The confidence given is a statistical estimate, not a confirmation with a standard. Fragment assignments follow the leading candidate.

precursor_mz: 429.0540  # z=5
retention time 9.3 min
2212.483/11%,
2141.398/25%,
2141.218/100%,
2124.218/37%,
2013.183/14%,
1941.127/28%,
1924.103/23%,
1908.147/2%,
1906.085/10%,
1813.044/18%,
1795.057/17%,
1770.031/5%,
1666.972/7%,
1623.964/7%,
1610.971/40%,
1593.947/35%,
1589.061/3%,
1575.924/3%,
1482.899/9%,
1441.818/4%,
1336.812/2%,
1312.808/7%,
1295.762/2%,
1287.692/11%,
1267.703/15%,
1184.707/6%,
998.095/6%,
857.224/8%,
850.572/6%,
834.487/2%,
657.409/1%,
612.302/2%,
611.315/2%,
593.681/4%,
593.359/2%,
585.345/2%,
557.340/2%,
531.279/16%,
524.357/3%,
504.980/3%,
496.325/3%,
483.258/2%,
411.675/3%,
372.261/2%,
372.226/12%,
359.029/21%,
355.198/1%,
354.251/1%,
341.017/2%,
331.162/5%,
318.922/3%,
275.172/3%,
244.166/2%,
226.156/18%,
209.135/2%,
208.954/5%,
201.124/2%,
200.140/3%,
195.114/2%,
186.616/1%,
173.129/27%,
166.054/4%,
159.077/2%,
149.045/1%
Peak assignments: 275.172: y2 +KQ, 372.226: y3 +P, 186.616: y3(2+), 1610.971: y13, 1813.044: y15 +SD, 1941.127: y16 +K, 201.124: b2 +SL, 531.279: b5 +KSD, 504.980: b13(3+), 1770.031: b15 +QE, 998.095: b17(2+) +PK, 355.198: y3-NH3, 483.258: y4-H2O, 611.315: y5-H2O, 612.302: y5-NH3, 1593.947: y13-NH3, 1924.103: y16-NH3, 1623.964: b14-NH3, 173.129: a2, 331.162: int KSD
Ranked matches:
1. SLKSDKKRKLEAKQEPKQ	99%
Modifications: none
Elemental formula: C92H165N29O29
Mass error: +0.4 ppm
Backbone bonds with an ion: 7 of 17
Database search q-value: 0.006
Species: Homo sapiens
Neutral mass: 2140.234 Da

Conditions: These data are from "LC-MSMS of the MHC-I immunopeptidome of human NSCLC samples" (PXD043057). Sample origin: Homo sapiens. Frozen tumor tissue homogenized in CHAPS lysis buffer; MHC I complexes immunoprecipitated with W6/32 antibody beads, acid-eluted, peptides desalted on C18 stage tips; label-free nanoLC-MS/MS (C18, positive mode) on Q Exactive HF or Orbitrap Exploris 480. Conditions of this sample: material: lung tumor tissue; clinical group: non-small cell lung carcinoma; extract: MHC class I immunoprecipitation (W6/32), eluted peptides. The peptides were analyzed without enzymatic digestion.